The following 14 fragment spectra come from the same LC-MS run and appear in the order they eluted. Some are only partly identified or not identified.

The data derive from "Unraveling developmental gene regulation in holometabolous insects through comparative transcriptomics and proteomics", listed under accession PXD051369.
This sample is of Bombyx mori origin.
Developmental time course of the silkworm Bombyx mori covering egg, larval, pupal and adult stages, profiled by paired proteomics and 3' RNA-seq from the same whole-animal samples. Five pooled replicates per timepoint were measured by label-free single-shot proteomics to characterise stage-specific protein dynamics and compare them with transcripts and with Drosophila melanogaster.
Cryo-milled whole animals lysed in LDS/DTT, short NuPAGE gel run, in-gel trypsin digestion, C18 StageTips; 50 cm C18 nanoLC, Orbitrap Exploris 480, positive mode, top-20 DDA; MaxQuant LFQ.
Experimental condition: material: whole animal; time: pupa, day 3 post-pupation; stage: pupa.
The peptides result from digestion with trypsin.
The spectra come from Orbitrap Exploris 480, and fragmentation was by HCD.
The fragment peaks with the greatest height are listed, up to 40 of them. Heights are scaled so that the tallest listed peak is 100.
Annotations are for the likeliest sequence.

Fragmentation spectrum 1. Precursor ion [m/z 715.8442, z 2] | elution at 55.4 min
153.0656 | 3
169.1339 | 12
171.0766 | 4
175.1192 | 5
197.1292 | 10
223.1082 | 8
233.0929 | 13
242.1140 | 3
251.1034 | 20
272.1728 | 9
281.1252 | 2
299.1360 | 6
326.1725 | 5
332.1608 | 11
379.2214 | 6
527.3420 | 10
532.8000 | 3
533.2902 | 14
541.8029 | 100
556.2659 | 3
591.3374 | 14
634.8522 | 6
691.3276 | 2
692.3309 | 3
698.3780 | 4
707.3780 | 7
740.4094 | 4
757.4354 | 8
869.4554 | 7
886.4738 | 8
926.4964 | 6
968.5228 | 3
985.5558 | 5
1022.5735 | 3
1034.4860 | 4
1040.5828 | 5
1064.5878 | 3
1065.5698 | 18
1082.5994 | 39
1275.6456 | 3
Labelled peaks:
691.3276	y7
171.0766	b2
242.1140	b3
299.1360	b4
153.0656	b2-H2O
281.1252	b4-H2O
Top candidate: [+42.0106]-AGAGVDNIDVDSAGK
Reliability: 0.40
Close rivals: other - 0.60

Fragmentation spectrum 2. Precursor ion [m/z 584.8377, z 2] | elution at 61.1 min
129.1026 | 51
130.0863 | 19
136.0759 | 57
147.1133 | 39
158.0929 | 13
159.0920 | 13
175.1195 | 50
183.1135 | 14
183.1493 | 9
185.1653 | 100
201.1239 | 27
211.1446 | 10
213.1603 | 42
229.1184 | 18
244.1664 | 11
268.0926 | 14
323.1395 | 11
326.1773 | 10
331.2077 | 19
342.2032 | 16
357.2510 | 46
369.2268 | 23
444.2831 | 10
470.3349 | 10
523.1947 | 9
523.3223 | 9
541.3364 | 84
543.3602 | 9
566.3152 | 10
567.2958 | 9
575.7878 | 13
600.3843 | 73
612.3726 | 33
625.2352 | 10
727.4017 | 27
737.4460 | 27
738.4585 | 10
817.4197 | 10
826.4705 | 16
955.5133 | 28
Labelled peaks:
147.1133	y1
444.2831	y4
541.3364	y5
612.3726	y6
727.4017	y7
826.4705	y8
955.5133	y9
213.1603	b2
342.2032	b3
129.1026	y1-H2O
130.0863	y1-NH3
523.3223	y5-H2O
185.1653	a2
183.1135	int. TV-H2O
201.1239	int. TV
229.1184	int. VE
Top candidate: LVEVDAPPTVK as its M+1 isotope
Reliability: 0.99
Close rivals: none
Calculated monoisotopic mass: 1166.6547 Da
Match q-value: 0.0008

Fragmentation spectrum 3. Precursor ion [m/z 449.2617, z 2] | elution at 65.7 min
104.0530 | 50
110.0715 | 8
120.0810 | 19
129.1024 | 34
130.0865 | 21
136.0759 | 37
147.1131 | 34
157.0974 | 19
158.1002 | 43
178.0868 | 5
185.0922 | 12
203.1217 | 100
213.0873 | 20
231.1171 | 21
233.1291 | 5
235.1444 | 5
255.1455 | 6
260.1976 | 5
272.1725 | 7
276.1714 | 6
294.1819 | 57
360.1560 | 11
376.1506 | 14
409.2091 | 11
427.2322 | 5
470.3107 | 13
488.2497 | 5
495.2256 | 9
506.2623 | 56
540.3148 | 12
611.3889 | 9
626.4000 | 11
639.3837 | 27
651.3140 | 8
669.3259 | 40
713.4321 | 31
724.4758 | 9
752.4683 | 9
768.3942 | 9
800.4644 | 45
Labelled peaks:
272.1725	y2
470.3107	y4
626.4000	y6
713.4321	y7
800.4644	y8
185.0922	b2
255.1455	y2-NH3
157.0974	a2
Top candidate: PSSGVVVPR
Reliability: 0.99
Close rivals: none
Calculated monoisotopic mass: 896.5080 Da
Precursor error: +1.0 ppm
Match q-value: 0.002

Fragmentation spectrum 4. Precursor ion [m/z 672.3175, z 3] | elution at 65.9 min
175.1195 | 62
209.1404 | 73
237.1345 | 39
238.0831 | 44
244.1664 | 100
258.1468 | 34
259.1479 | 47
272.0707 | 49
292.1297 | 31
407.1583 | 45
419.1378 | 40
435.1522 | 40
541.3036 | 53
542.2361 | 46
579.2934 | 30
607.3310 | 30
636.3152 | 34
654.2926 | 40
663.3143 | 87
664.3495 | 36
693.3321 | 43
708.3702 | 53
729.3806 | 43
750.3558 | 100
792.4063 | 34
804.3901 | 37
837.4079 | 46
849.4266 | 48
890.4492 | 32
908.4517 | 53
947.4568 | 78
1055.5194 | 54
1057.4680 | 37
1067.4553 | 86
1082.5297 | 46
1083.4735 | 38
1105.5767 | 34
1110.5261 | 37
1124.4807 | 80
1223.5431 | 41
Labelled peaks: -
Top candidate: none found

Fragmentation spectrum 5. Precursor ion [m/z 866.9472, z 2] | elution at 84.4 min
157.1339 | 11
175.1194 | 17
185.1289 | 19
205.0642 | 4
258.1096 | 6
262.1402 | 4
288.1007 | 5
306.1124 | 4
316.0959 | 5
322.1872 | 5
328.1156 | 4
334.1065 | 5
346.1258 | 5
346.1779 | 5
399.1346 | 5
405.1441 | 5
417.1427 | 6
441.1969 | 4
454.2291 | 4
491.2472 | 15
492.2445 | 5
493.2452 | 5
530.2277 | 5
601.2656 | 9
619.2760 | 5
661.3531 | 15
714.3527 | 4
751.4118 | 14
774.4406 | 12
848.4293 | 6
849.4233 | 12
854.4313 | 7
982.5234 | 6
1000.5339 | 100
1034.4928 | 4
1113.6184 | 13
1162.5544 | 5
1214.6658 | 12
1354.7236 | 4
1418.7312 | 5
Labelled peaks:
262.1402	y2
491.2472	y4
661.3531	y6
774.4406	y7
1000.5339	y9
1113.6184	y10
1214.6658	y11
1418.7312	y13
185.1289	b2
619.2760	b6
982.5234	y9-H2O
1354.7236	y13-CH4SO
454.2291	b5-CH4SO
601.2656	b6-H2O
714.3527	b7-H2O
157.1339	a2
205.0642	int. GM[+15.9949]
258.1096	int. AEG
288.1007	int. GM[+15.9949]T-H2O
306.1124	int. GM[+15.9949]T
316.0959	int. EGM[+15.9949]-H2O
334.1065	int. EGM[+15.9949]
405.1441	int. AEGM[+15.9949]
Top candidate: IAEGM[+15.9949]TLPELGLTQDK as its M+1 isotope
Reliability: 0.99
Close rivals: none
Calculated monoisotopic mass: 1730.8761 Da
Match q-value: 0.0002

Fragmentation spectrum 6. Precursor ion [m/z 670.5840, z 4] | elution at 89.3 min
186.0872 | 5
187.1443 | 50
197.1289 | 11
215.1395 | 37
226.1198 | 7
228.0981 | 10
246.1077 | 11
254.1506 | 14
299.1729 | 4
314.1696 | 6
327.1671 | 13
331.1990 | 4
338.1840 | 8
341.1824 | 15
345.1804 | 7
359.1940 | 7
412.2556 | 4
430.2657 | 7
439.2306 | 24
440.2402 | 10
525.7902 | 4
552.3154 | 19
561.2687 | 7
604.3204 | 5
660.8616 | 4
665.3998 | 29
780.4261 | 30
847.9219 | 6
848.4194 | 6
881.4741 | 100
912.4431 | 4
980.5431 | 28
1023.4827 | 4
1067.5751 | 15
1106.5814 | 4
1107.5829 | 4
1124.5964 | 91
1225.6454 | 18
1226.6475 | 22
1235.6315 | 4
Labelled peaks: -
Top candidate: unidentified

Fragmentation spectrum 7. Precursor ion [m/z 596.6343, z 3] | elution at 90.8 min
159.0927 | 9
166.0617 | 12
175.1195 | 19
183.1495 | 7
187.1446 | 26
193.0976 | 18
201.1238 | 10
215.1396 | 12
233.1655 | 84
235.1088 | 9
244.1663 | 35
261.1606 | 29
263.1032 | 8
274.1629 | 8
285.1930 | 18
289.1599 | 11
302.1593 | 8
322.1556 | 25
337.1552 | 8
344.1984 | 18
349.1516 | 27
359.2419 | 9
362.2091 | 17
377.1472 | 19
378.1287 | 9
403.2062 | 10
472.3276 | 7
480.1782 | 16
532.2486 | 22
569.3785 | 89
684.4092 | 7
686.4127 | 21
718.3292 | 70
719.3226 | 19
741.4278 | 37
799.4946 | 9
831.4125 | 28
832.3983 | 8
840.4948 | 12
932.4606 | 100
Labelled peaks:
175.1195	y1
359.2419	y3
472.3276	y4
569.3785	y5
285.1930	y5++
684.4092	y6
741.4278	y7
840.4948	y8
362.2091	y7-H2O++
Top candidate: SGDDTIASAEVGDPLALR as its M+1 isotope
Reliability: 0.90
Close rivals: none
Calculated monoisotopic mass: 1785.8745 Da
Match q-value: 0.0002

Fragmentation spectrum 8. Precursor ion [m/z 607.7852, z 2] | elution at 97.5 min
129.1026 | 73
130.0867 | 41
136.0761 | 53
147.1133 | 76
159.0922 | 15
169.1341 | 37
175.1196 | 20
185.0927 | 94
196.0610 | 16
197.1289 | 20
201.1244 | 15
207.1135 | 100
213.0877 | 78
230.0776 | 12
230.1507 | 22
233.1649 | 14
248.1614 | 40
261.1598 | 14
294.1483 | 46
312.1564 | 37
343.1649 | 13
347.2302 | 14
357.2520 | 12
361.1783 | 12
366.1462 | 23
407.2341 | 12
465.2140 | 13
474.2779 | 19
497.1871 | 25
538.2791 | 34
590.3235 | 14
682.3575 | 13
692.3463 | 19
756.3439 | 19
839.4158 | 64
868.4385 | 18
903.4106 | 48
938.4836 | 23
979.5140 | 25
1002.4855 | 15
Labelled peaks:
147.1133	y1
294.1483	y2
407.2341	y3
538.2791	y4
756.3439	y5
903.4106	y6
1002.4855	y7
213.0877	b2
312.1564	b3
129.1026	y1-H2O
130.0867	y1-NH3
230.1507	y2-CH4SO
474.2779	y4-CH4SO
692.3463	y5-CH4SO
839.4158	y6-CH4SO
938.4836	y7-CH4SO
185.0927	a2
169.1341	int. PV-CO
197.1289	int. PV
366.1462	int. FW[+31.9898]
465.2140	int. VFW[+31.9898]
497.1871	int. FW[+31.9898]M
159.0922	imm W
Top candidate: DPVFW[+31.9898]MIM[+15.9949]K
Reliability: 0.85
Close rivals: other - 0.15
Calculated monoisotopic mass: 1213.5512 Da
Precursor error: +3.9 ppm
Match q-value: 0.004

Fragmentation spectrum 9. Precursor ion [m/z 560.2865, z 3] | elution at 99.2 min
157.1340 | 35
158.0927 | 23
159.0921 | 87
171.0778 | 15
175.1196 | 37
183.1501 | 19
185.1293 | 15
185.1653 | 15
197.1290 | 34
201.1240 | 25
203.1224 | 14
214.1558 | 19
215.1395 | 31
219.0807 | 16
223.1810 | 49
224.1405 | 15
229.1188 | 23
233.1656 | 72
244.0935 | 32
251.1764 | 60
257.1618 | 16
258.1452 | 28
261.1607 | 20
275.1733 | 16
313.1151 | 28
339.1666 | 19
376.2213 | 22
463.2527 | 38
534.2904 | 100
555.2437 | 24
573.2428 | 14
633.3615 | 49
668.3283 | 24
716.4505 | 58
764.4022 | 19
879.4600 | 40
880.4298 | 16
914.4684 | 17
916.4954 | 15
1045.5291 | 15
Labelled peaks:
275.1733	y2
376.2213	y3
463.2527	y4
534.2904	y5
633.3615	y6
764.4022	y7
257.1618	y2-H2O
258.1452	y2-NH3
339.1666	b3-H2O
555.2437	b5-H2O
668.3283	b6-H2O
215.1395	a2
Top candidate: EINESLIDMVASTQK as its M+1 isotope
Reliability: 0.99
Close rivals: none
Calculated monoisotopic mass: 1676.8291 Da
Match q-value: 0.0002

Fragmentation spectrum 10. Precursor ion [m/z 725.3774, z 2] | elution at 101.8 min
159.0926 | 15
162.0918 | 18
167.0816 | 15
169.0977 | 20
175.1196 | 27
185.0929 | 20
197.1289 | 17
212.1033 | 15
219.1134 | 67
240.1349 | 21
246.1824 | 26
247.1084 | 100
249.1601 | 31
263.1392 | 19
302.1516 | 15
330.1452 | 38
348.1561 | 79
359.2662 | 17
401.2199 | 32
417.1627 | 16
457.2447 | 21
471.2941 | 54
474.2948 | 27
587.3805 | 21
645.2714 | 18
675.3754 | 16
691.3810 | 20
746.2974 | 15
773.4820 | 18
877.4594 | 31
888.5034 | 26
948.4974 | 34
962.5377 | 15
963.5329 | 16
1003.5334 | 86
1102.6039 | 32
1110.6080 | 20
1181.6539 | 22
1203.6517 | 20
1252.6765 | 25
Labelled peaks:
246.1824	y2
359.2662	y3
474.2948	y4
587.3805	y5
773.4820	y7
888.5034	y8
1003.5334	y9
1102.6039	y10
1203.6517	y11
247.1084	b2
348.1561	b3
330.1452	b3-H2O
746.2974	b7-H2O
162.0918	a1
219.1134	a2
417.1627	int. VDDS
Top candidate: [+26.0157]-YGTVDDSVIDIVK
Reliability: 0.85
Close rivals: other - 0.15
Calculated monoisotopic mass: 1448.7399 Da
Precursor error: +0.3 ppm
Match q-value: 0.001

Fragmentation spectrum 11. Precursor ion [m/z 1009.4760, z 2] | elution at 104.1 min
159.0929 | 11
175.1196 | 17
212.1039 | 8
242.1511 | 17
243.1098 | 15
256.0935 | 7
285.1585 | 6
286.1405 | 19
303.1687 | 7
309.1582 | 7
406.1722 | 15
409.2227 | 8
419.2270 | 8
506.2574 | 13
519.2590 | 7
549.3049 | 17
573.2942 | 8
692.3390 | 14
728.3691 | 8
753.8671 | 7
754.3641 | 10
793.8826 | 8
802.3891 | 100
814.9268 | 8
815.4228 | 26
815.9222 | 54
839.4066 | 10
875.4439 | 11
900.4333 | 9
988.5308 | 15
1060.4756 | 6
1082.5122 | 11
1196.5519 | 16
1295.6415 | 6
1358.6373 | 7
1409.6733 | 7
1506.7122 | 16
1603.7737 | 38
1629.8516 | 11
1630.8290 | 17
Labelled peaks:
419.2270	y5
506.2574	y6
692.3390	y7
839.4066	y8
1082.5122	y10
1196.5519	y11
1409.6733	y13
1506.7122	y14
753.8671	y14++
1603.7737	y15
802.3891	y15++
286.1405	b3
793.8826	y15-NH3++
212.1039	int. PN
309.1582	int. PPN
159.0929	imm W
754.3641	y14++ iso1
Top candidate: GDLQ[+0.9840]PPNVNGWFWSGSGAK
Reliability: 0.75
Close rivals: GDLQPPNVNGWFWSGSGAK as its M+1 isotope - 0.10

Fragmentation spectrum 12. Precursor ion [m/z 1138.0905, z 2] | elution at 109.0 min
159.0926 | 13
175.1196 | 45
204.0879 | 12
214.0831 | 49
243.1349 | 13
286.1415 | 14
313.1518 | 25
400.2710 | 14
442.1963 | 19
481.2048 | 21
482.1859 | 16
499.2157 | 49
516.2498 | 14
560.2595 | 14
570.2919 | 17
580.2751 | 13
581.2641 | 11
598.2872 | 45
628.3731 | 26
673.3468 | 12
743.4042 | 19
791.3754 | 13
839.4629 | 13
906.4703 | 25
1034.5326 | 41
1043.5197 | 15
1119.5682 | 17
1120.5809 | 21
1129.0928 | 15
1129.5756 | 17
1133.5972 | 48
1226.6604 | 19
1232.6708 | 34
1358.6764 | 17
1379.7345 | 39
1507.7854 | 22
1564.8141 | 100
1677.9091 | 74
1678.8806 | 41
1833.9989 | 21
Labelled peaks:
400.2710	y3
628.3731	y5
743.4042	y6
906.4703	y7
1034.5326	y8
1133.5972	y9
1232.6708	y10
1379.7345	y11
1507.7854	y12
1564.8141	y13
1677.9091	y14
839.4629	y14++
1833.9989	y16
214.0831	b2
313.1518	b3
442.1963	b4
499.2157	b5
598.2872	b6
1043.5197	b10
481.2048	b5-H2O
482.1859	b5-NH3
580.2751	b6-H2O
581.2641	b6-NH3
570.2919	a6
1129.0928	p-H2O++
1129.5756	p-NH3++
286.1415	int. VEG
Top candidate: [+42.0106]-GNVEGVLGQFVVQYDVERPK
Reliability: 0.40
Close rivals: other - 0.60

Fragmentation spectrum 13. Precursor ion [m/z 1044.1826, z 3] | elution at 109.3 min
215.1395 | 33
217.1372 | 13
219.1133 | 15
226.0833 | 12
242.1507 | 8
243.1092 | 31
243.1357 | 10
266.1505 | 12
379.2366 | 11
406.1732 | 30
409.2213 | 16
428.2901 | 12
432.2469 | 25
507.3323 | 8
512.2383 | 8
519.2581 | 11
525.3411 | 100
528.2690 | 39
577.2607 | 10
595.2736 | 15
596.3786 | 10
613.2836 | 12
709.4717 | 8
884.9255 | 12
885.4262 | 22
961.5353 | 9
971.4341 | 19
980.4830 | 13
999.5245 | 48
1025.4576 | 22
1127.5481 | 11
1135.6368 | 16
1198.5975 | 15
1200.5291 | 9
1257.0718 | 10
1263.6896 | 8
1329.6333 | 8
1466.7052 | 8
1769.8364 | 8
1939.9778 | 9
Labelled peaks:
999.5245	y9
885.4262	y8-NH3
217.1372	a2
Top candidate: MLTN[+0.9840]ISEC[+57.0215]LKPGGYFFGTIPNANEIVSR as its M+1 isotope
Reliability: 0.50
Close rivals: MLTNISEC[+57.0215]LKPGGYFFGTIPNANEIVSR as its M+2 isotope - 0.10; other - 0.40

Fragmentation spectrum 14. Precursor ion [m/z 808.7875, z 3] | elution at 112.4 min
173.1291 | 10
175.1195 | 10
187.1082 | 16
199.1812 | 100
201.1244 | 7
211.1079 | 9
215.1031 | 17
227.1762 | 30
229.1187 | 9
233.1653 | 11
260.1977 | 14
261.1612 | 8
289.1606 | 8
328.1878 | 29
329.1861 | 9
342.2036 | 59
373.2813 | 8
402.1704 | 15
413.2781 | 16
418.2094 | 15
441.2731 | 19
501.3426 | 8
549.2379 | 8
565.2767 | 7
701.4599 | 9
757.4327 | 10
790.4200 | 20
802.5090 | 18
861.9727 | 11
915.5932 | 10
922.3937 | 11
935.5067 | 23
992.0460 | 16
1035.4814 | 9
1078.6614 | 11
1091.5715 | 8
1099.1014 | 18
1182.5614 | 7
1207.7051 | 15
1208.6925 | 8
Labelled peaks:
260.1977	y2
373.2813	y3
501.3426	y4
701.4599	y6
802.5090	y7
915.5932	y8
1078.6614	y9
1207.7051	y10
861.9727	y15++
935.5067	y16++
992.0460	y17++
1099.1014	y19++
227.1762	b2
342.2036	b3
441.2731	b4
199.1812	a2
413.2781	a4
173.1291	int. SL-CO
187.1082	int. DV-CO
201.1244	int. SL
215.1031	int. DV
229.1187	int. ID
233.1653	int. IF-CO
261.1612	int. IF
328.1878	int. IDV
329.1861	int. SLQ
Top candidate: LIDVIFTNDGKEYLTSLQLIK as its M+1 isotope
Reliability: 0.99
Close rivals: none
Calculated monoisotopic mass: 2422.3359 Da
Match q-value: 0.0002